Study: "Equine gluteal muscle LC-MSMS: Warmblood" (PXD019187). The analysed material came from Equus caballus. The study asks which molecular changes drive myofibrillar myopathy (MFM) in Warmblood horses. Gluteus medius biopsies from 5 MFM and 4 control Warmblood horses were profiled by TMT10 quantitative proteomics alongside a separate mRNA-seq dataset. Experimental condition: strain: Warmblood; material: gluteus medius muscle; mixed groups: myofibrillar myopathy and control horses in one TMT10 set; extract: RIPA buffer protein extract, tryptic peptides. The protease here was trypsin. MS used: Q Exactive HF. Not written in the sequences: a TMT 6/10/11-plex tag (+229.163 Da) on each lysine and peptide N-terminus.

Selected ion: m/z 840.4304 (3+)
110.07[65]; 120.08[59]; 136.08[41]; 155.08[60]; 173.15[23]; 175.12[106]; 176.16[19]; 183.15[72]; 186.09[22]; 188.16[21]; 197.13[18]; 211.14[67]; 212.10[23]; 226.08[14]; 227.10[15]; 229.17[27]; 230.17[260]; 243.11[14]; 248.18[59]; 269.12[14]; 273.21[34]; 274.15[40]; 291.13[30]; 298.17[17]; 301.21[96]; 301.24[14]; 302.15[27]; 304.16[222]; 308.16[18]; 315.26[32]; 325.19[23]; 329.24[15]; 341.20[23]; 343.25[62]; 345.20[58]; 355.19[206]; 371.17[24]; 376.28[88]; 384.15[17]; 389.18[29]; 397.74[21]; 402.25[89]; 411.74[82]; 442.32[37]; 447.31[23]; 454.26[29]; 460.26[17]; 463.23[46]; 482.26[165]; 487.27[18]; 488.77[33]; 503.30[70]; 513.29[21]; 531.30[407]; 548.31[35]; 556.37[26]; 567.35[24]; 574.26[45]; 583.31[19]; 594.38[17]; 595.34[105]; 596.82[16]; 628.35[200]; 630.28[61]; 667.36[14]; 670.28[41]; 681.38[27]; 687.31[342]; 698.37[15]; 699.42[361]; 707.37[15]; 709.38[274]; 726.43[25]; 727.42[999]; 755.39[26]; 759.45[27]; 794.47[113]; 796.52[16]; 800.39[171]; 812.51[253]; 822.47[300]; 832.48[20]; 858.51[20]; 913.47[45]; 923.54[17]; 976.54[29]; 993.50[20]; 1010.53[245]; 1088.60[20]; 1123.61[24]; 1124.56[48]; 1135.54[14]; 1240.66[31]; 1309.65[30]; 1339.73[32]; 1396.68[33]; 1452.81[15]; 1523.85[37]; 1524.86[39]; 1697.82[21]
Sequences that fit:
1. DHINLPGFSGQNPLIGPNDER 0.99
Chemical formula: C107[13C]4H172N31[15N]O35 | Precursor mass error: -2.9 ppm | Explained intensity: 47% | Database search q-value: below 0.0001 | From protein: Purine nucleoside phosphorylase (LOC100072592, A0A9L0SGN6) | Species: Equus caballus | Measured neutral mass: 2518.269 Da
Fragment annotation:
110.07  H immonium
120.08  F immonium
175.12  y1
230.17  whole tag
269.12  internal GPN
298.17  b3++
302.15  internal PGF
304.16  y2
325.19  internal NLP
345.20  b1
355.19  b4++
384.15  internal GPND
389.18  internal PGFS
411.74  b5++
454.26  a2
460.26  b6++
482.26  b2
488.77  b7++
567.35  a3
574.26  internal PGFSGQ
595.34  b3
596.82  b9-H2O++
630.28  y5
670.28  y6-NH3
681.38  a4
687.31  y6
698.37  b11++
709.38  b4
755.39  b12++
794.47  a5
800.39  y7
822.47  b5
913.47  y8
976.54  b7
993.50  y9-NH3
1010.53  y9
1123.61  b8
1124.56  y10
1309.65  y12
1396.68  y13
1697.82  y16